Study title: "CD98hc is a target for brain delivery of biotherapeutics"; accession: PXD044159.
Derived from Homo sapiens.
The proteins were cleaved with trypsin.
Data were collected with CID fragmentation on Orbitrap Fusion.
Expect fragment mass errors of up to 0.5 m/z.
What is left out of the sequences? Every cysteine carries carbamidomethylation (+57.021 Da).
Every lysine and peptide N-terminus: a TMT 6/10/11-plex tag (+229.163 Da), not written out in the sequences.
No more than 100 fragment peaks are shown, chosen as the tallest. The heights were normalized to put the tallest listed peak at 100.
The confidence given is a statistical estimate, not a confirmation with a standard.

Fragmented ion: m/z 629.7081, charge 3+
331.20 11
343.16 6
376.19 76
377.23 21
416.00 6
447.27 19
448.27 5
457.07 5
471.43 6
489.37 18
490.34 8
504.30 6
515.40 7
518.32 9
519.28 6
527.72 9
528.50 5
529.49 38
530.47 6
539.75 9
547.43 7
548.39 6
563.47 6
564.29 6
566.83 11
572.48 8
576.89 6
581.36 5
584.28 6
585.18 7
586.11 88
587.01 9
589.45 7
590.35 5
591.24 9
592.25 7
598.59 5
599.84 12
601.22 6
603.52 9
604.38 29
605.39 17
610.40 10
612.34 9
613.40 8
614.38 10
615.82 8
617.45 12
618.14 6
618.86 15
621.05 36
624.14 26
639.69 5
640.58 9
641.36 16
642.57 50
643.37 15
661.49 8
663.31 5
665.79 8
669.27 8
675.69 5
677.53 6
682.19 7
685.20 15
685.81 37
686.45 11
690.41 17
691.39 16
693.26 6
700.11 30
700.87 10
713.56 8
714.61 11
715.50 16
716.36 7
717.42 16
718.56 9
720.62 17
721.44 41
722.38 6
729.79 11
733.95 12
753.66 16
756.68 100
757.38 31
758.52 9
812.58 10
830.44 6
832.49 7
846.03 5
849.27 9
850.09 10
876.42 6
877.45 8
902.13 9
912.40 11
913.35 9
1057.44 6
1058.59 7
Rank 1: LPSSSEQVILDLK
Confidence: 0.90
Modified residues: only the fixed ones
Molecular formula: C79[13C]8H149N17[15N]2O26
Cleavages seen: 6 of 12
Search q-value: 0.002
Taxon: Homo sapiens
Fragment annotation: 756.68 b(12)^2; 586.11 b(9)^2; 376.19 y(1); 642.57 b(10)^2; 529.49 y(7)^2 or b(8)^2; 700.11 b(11)^2; 604.38 y(3); 377.23 y(1) 13C; 489.37 y(2); 717.42 y(4); 614.38 b(4); 718.56 y(4) 13C; 490.34 y(2) 13C; 343.16 b(1)